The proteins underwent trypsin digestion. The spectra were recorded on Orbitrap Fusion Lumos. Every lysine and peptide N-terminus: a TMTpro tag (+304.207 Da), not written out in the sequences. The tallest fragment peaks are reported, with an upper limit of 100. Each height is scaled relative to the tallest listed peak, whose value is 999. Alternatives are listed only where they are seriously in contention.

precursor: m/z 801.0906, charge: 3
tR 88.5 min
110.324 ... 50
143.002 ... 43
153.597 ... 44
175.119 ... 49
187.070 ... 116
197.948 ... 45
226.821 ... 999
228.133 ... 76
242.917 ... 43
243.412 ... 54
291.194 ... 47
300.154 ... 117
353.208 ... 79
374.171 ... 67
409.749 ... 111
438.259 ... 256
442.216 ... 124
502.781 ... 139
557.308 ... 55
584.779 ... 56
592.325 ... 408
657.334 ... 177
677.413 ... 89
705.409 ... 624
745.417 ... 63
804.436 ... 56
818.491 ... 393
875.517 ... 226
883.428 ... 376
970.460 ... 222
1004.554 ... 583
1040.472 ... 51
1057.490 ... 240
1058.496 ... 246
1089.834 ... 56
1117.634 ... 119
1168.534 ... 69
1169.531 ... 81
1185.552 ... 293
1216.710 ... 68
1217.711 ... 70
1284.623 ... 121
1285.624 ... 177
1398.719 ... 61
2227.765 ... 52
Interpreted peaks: y1 = 175.119, y5 = 657.334, y7 = 883.428, y7 2+ = 442.216, y8 = 970.460, y9 = 1057.490, y10 = 1185.552, y11 = 1284.623, b3 = 592.325, b4 = 705.409, b5 = 818.491, b6 = 875.517, b7 = 1004.554, b8 = 1117.634, b9 = 1216.710, y9-NH3 = 1040.472, y10-NH3 = 1168.534, a4 = 677.413, int. GE = 187.070, int. VQ = 228.133, int. LGE = 300.154, int. PEF = 374.171, y9 isotope = 1058.496, y10-NH3 isotope = 1169.531, b9 isotope = 1217.711, y11 isotope = 1285.624
Shortlist:
  ASELLGEIVQSSPEFTYAR (0.99)
Modifications: only the fixed ones; Theoretical neutral mass: 2400.2497 Da; Explained intensity: 69%; Stretches of unproven order: A1-E3, P13-E14, F15-A18